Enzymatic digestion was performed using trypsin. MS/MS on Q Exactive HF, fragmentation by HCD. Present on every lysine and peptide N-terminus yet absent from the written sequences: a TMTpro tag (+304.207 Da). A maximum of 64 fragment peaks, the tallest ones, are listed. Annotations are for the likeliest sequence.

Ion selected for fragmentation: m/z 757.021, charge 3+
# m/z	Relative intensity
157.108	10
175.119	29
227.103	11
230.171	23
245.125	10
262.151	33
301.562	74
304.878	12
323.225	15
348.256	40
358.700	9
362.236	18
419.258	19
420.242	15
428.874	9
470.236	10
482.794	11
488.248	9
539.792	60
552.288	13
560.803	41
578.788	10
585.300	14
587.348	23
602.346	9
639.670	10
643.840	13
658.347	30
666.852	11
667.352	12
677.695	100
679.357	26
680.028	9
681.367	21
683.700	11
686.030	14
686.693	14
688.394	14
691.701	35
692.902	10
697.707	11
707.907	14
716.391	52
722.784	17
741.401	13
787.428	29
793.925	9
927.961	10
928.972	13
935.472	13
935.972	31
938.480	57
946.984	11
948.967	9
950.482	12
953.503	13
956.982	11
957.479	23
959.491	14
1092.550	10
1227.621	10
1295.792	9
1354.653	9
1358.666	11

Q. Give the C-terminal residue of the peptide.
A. The residue is arginine (R).

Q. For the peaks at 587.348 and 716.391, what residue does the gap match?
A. Taking the difference yields 129.043, in agreement with glutamate (E), residue mass 129.043.

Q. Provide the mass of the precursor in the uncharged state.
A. Result 2268.041 Da; calc: (m/z − 1.00728) × 3.

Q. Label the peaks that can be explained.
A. y1+ 175.119, y2+ 262.151, y4+ 488.248, y6+ 741.401, b1+ 362.236, b2+ 419.258, b4+ 587.348, b5+ 716.391, b6+ 787.428, y1-H2O+ 157.108, y2-NH3+ 245.125, y4-H2O+ 470.236, y10-H3PO4++ 560.803, b8-H3PO4+ 953.503, a5+ 688.394

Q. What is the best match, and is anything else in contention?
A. GGPAEAPS(ph)PRGS(ph)PRPESR
Probability correct: 0.99

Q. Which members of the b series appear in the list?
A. b1, b2, b4, b5 and b6.

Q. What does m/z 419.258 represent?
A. At m/z 419.258: b2+, corresponding to the first 2 residues (GG), charge 1+.

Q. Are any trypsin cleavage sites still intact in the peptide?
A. Yes, 1; the enzyme did not cut after R10.

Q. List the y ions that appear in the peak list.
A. y1, y2, y4 and y6.